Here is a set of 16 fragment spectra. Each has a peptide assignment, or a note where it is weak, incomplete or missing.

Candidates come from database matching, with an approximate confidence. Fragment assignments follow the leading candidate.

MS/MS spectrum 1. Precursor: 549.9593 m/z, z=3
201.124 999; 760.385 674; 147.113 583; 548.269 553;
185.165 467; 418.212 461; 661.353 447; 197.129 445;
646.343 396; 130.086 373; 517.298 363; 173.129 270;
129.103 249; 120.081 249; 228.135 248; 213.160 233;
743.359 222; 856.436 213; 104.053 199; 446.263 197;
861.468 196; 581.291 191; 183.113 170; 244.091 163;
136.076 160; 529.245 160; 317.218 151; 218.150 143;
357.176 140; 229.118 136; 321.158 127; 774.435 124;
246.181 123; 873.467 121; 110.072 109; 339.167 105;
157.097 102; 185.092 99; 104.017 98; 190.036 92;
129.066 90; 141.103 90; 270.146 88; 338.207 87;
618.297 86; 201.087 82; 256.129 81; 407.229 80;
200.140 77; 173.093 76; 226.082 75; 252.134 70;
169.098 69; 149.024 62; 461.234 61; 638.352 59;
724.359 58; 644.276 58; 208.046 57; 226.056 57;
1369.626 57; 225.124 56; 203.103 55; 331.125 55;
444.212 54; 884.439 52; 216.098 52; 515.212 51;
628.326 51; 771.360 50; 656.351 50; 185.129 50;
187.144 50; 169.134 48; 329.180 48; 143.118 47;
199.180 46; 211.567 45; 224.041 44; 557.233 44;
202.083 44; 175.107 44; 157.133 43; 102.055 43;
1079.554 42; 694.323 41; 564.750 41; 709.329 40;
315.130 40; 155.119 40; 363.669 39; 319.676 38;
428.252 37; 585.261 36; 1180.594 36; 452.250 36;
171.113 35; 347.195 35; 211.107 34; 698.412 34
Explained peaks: Imm-E 102.055; Imm-M 104.053; y1-H2O 129.103; y1-NH3 130.086; y1 147.113; a2 185.165; y2-H2O 200.140; y2-NH3 201.124; b2 213.160; y2 218.150; PAT-H2O internal 252.134; SPA internal 256.129; PAT internal 270.146; NEA internal 315.130; y3-H2O 329.180; SNE internal 331.125; y3 347.195; SPAT internal 357.176; ILSN internal 428.252; y4-NH3 444.212; y4 461.234; y5 548.269; b7-H2O 638.352; y6 661.353; y7 774.435; y8 861.468; y11 1180.594
Peptide call: IVSPATSMSILSNEAK
Estimated confidence: high, 99%
Source protein: Putative carboxypeptidase YocD (yocD, O35046)

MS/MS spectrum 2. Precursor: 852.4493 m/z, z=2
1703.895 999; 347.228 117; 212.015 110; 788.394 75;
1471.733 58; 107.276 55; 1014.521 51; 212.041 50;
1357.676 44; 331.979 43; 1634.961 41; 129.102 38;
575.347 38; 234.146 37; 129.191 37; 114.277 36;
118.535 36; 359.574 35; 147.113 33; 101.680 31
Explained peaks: y1-H2O 129.102; y1 147.113; y2 234.146; y3 347.228; y5 575.347; b9 1014.521; b12 1357.676; precursor 1703.895
Peptide call: RINSNSKVDDVELSK
Estimated confidence: fairly high, 90%
Source protein: ATP-dependent Clp protease ATP-binding subunit ClpX (clpX, P50866)

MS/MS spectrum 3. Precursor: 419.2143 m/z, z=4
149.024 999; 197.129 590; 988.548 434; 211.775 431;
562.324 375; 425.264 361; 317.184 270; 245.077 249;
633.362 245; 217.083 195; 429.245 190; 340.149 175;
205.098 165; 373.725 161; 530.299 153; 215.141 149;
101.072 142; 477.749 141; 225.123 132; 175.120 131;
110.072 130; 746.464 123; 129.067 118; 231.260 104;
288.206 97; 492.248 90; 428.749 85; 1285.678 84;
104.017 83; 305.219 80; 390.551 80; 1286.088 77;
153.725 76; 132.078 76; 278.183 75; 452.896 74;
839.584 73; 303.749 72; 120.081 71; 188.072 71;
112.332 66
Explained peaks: Imm-Q 101.072; Imm-H 110.072; y1 175.120; a2 215.141; DE-CO internal 217.083; b2-H2O 225.123; DE internal 245.077; y2 288.206; y5++ 317.184; b3-H2O 340.149; y6++ 373.725; y3 425.264; y7-NH3++ 429.245; y9++ 530.299; y4 562.324; y5 633.362; y8 988.548
Peptide call: ELDEQANQLAHHLR
Estimated confidence: high, 99%
Source protein: Surfactin synthase subunit 2 (srfAB, Q04747)

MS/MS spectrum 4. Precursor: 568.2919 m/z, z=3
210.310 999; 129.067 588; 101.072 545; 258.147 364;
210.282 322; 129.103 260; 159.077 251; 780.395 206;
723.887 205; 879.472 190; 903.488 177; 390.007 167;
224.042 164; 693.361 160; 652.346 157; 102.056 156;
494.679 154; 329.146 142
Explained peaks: a2 101.072; Imm-E 102.056; b2 129.067; y1-H2O 129.103; GSL internal 258.147; b4 329.146; y13++ 652.346; y9 903.488
Peptide call: GAEAANTGKGSLDDVAVK
Estimated confidence: low, 60%

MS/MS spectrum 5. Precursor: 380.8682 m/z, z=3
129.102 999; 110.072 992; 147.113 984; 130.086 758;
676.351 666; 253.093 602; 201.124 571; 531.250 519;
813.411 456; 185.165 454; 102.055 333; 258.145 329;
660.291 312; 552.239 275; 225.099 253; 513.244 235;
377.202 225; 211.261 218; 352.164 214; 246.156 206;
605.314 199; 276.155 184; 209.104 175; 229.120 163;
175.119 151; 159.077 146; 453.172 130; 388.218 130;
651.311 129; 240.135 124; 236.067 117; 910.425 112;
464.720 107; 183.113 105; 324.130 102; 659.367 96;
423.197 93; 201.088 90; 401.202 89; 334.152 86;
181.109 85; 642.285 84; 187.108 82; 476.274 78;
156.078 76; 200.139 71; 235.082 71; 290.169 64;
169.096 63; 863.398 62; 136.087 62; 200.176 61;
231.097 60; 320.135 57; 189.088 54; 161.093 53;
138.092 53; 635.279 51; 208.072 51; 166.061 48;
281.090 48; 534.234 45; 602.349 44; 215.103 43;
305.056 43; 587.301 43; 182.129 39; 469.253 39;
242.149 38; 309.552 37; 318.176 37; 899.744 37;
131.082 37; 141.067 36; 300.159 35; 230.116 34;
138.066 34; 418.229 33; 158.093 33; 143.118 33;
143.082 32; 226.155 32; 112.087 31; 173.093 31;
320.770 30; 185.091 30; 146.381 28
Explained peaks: Imm-E 102.055; Imm-H 110.072; y1-H2O 129.102; y1-NH3 130.086; y1 147.113; a2 185.165; y2-H2O 258.145; y2 276.155; DHA internal 324.130; VDH internal 352.164; y3 377.202; AEVT internal 401.202; VDHA internal 423.197; DHAE internal 453.172; y8++ 464.720; y4 476.274; y5-H2O 587.301; y5 605.314; y6 676.351; y7 813.411; y8-H2O 910.425
Peptide call: IVDHAEVTEK
Estimated confidence: high, 99%
Source protein: Ribosomal RNA small subunit methyltransferase A (rsmA, P37468)

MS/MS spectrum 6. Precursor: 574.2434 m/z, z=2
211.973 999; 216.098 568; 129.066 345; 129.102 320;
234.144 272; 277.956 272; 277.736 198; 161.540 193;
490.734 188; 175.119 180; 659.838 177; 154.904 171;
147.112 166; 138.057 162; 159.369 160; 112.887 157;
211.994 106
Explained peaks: y1-H2O 129.102; y1 147.112; b2 216.098; y2 234.144
Peptide call: TNMTM(ox)SMTSK
Estimated confidence: low, 40%
Other candidates: TNM(ox)TMSMTSK - very low, 30%; TNMTMSM(ox)TSK - very low, 15%
Localization is not certain.
Source protein: Probable 4-aminobutyrate aminotransferase (gabT, P94427)

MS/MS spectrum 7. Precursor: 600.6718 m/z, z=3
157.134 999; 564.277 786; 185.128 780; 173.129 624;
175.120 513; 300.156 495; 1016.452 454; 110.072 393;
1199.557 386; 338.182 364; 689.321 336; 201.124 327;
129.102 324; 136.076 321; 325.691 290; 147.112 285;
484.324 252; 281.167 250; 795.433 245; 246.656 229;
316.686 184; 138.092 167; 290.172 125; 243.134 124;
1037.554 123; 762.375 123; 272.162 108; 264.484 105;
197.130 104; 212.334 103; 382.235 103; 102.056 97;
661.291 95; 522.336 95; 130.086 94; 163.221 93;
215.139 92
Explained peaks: Imm-E 102.056; Imm-H 110.072; y1-H2O 129.102; y1-NH3 130.086; Imm-Y 136.076; y1 147.112; b4++ 246.656; SAL internal 272.162; b5-H2O++ 281.167; b5++ 290.172; b6-H2O++ 316.686; b6++ 325.691; b7++ 382.235; y4 522.336; y7 795.433; y9 1037.554
Peptide call: RVVHSALLETGDYLVK
Estimated confidence: fairly high, 90%
Source protein: Mannitol-1-phosphate 5-dehydrogenase (mtlD, P42957)

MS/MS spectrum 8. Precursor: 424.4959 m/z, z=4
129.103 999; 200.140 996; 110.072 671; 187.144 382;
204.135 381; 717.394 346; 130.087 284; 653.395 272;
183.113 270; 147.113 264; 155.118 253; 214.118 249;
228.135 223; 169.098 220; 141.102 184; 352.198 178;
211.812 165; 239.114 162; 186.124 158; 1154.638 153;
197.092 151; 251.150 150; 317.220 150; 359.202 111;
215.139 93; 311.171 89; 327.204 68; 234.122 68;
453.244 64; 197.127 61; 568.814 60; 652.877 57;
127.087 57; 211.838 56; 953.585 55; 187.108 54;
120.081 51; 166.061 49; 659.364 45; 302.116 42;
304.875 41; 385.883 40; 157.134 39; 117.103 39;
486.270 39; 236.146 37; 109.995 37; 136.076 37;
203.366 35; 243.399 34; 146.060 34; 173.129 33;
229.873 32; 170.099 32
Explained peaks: Imm-H 110.072; y1-H2O 129.103; y1-NH3 130.087; y1 147.113; a2 186.124; y2-NH3 187.108; b2-NH3 197.092; y2 204.135; b2 214.118; PGM(ox) internal 302.116; y3 317.220; b3 327.204; TIH internal 352.198; y7++ 359.202; TIHT internal 453.244; y11-H2O++ 568.814; y7 717.394; y10-CH4SO 953.585; y11 1154.638
Peptide call: VNITIHTAKPGM(ox)VIGK
Estimated confidence: fairly high, 90%
Source protein: Small ribosomal subunit protein uS3 (rpsC, P21465)

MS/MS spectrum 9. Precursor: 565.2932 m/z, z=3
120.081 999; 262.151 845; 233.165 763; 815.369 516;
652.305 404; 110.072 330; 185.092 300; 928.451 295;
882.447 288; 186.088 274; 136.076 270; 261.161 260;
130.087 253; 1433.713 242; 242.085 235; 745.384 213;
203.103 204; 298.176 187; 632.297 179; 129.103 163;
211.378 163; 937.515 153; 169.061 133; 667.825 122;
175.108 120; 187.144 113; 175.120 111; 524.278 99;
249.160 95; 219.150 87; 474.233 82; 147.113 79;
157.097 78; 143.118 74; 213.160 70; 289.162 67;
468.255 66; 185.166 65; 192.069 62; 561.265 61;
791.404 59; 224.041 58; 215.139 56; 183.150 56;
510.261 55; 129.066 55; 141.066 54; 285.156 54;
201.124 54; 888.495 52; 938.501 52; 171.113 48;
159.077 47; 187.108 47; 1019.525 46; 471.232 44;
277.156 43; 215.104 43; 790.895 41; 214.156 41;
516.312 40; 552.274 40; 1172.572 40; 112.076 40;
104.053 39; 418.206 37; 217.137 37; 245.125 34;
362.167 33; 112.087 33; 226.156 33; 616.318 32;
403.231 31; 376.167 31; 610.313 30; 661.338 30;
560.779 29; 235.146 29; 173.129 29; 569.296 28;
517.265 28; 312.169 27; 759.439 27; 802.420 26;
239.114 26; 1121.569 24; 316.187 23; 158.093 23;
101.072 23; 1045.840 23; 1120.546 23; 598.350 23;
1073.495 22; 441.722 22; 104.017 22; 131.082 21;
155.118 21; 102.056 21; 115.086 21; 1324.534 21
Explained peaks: Imm-H 110.072; Imm-R-NH3 112.087; Imm-F 120.081; AS-CO internal 131.082; AS-H2O internal 141.066; SP-CO internal 157.097; y1-NH3 158.093; AS internal 159.077; VT-CO internal 173.129; y1 175.120; SP internal 185.092; VD-CO internal 187.108; VT internal 201.124; VD internal 215.104; a2 233.165; TH internal 239.114; y2-NH3 245.125; b2 261.161; y2 262.151; y8++ 441.722; y4 474.233; y9++ 510.261; y10-NH3++ 552.274; y10++ 560.779; y5 561.265; y11++ 610.313; y6 632.297; y12++ 667.825; y7 745.384; y14++ 790.895; y8 882.447; y10 1120.546; y13 1433.713
Peptide call: LFVDVTHHLASPDSR
Estimated confidence: high, 99%
Source protein: Rifampicin phosphotransferase (rph, O34309)

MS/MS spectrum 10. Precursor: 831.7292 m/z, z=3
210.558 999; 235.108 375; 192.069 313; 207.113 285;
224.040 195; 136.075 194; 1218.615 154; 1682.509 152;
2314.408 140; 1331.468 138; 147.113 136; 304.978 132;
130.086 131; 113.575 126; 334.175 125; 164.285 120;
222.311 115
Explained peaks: y1-NH3 130.086; Imm-Y 136.075; y1 147.113; a2 207.113; b2 235.108; b3 334.175; y11 1218.615
Peptide call: YAVADEGPNASEAVVC[+71.0371]LHGFTGSK
Estimated confidence: low, 60%

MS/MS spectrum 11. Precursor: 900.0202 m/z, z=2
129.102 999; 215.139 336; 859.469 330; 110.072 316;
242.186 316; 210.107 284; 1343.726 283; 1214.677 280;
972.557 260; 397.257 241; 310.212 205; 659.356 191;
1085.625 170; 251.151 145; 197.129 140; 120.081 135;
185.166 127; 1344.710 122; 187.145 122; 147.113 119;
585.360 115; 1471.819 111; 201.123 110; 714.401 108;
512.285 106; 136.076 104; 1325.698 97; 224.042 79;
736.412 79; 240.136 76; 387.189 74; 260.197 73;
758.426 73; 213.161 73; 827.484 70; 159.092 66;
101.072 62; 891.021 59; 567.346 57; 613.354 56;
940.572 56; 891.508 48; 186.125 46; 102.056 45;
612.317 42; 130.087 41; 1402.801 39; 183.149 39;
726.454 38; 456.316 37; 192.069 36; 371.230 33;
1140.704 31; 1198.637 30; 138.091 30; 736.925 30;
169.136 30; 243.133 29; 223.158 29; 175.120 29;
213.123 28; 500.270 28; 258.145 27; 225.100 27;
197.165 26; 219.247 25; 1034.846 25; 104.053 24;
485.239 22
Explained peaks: Imm-E 102.056; Imm-H 110.072; Imm-F 120.081; y1-H2O 129.102; y1-NH3 130.087; y1 147.113; a2 187.145; b2-H2O 197.129; TV internal 201.123; b2 215.139; HL-CO internal 223.158; KE-H2O internal 240.136; y2-H2O 242.186; EL internal 243.133; HL internal 251.151; KE internal 258.145; y2 260.197; b3-H2O 310.212; IKE internal 371.230; KEE internal 387.189; y3 397.257; b4 456.316; IKEE internal 500.270; y4 512.285; b5-H2O 567.346; b5 585.360; y5 659.356; b6 714.401; y12++ 736.412; y6 758.426; b7 827.484; y7 859.469; precursor-H2O++ 891.021; precursor-NH3++ 891.508; b8 940.572; y8 972.557; y9 1085.625; b10 1140.704; y10 1214.677; y11-H2O 1325.698; y11 1343.726; b12 1402.801; y12 1471.819
Peptide call: LTIKEELLTVFDHLK
Estimated confidence: high, 99%
Source protein: Putative ATP-binding protein YdiF (ydiF, O05519)

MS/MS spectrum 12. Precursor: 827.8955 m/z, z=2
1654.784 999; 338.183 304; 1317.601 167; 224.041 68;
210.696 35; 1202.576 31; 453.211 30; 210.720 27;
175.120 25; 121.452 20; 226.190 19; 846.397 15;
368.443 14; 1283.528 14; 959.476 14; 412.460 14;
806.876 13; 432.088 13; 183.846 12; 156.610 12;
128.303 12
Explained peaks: y1 175.120; y2 338.183; y3 453.211; b7 846.397; b8 959.476; b10 1202.576; b11 1317.601; precursor 1654.784
Peptide call: FRDEQGIIQDDYR
Estimated confidence: fairly high, 90%
Source protein: 6-phospho-beta-glucosidase GmuD (gmuD, O05508)

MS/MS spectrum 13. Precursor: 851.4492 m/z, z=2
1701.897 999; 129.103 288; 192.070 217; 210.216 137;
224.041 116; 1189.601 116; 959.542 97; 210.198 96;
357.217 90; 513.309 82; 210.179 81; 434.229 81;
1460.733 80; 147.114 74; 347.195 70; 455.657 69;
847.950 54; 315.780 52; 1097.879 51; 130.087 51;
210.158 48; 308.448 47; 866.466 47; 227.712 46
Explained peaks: y1-H2O 129.103; y1-NH3 130.087; y1 147.114; y3 347.195; b3 357.217; y4 434.229; b5 513.309; y11 1189.601; y14 1460.733; precursor 1701.897
Peptide call: KIDGVEEVTSPLSAEK
Estimated confidence: fairly high, 90%
Source protein: Putative membrane protein YdgH (ydgH, P96706)

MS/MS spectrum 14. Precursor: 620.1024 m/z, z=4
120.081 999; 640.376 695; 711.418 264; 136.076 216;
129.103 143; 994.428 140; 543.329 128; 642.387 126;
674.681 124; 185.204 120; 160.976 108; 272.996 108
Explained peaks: b3-H2O++ 120.081; y5 543.329; y6 640.376; y7 711.418
Peptide call: KGAKHELDLSSILQFVAPGTPLR
Estimated confidence: low, 60%

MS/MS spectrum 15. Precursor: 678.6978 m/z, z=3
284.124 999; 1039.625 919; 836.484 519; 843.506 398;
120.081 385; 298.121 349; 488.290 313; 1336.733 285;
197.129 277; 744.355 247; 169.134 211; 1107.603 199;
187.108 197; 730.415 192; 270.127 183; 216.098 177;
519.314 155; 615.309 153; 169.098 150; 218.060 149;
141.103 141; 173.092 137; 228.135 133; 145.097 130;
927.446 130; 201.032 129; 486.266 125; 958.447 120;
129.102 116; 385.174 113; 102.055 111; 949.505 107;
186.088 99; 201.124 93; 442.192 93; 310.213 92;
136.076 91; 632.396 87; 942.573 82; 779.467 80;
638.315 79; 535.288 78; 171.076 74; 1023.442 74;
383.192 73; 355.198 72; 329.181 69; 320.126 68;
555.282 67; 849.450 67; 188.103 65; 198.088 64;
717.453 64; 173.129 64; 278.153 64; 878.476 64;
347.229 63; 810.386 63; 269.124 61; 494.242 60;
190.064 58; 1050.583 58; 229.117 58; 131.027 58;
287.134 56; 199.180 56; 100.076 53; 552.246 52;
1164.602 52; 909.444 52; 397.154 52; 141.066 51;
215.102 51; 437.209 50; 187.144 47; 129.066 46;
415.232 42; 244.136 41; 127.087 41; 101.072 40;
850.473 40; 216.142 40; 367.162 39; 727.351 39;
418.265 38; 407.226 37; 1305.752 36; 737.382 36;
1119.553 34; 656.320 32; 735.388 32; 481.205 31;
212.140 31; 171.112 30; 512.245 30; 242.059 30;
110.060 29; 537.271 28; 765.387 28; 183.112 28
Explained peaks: Imm-E 102.055; Imm-F 120.081; y1-H2O 129.102; a2 145.097; b2 173.092; y4-NH3++ 201.124; y3 347.229; y4 418.265; y5 519.314; y6 632.396; y7 779.467; y8 836.484; y10 1050.583; y11 1107.603
Peptide call: ATPTNELTVGDVGFLTASIK
Estimated confidence: high, 99%
Source protein: Elongation factor 4 (lepA, P37949)

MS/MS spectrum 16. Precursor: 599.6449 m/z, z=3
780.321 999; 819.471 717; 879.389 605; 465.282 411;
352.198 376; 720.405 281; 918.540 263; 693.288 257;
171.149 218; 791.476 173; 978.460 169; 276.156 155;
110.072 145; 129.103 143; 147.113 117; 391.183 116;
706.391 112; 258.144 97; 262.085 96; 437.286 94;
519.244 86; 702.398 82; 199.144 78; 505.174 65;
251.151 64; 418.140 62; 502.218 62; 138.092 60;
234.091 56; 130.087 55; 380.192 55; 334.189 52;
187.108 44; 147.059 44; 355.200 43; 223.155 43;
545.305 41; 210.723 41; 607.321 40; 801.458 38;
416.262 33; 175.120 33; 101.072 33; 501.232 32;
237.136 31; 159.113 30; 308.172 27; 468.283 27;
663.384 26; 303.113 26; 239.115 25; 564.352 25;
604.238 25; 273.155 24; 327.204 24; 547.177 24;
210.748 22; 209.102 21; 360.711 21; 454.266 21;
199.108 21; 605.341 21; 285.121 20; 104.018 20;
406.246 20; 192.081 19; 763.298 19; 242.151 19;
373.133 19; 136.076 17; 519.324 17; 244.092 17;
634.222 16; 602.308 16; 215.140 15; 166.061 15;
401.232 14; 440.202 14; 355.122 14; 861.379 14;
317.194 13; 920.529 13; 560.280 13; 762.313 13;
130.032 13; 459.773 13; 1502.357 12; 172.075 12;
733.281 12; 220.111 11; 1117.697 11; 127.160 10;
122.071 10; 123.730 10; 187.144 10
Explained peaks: Imm-Q 101.072; Imm-H 110.072; y1-H2O 129.103; y1-NH3 130.087; y1 147.113; VS-CO internal 159.113; VV-CO internal 171.149; VS internal 187.108; a2 187.144; PT internal 199.108; VV internal 199.144; b2 215.140; HL-CO internal 223.155; SC[+71.0371]-CO internal 234.091; TH internal 239.115; QD internal 244.092; HL internal 251.151; y2-H2O 258.144; SC[+71.0371] internal 262.085; y2 276.156; C[+71.0371]Q internal 303.113; b3-H2O 334.189; b3 352.198; PTGV internal 355.200; b7++ 360.711; QDE internal 373.133; y3 391.183; b8-H2O++ 401.232; C[+71.0371]QD internal 418.140; a4 437.286; y7++ 440.202; PTGVV internal 454.266; b9++ 459.773; b4 465.282; y4-H2O 501.232; y4-NH3 502.218; SC[+71.0371]QD internal 505.174; y4 519.244; b6 663.384; y5 693.288; b7-H2O 702.398; b7 720.405; y6-H2O 762.313; y6-NH3 763.298; y6 780.321; a8 791.476; b8-H2O 801.458; b8 819.471; y7-H2O 861.379; y7 879.389; b9 918.540; y8 978.460
Peptide call: LTHLPTGVVVSC[+71.0371]QDEK
Estimated confidence: fairly high, 90%
Source protein: Peptide chain release factor 1 (prfA, P45872)

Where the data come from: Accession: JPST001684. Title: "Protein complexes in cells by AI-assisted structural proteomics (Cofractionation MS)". This one is from Bacillus subtilis subsp. subtilis str. 168. Proteins were digested with trypsin. The mass spectrometer was Q Exactive.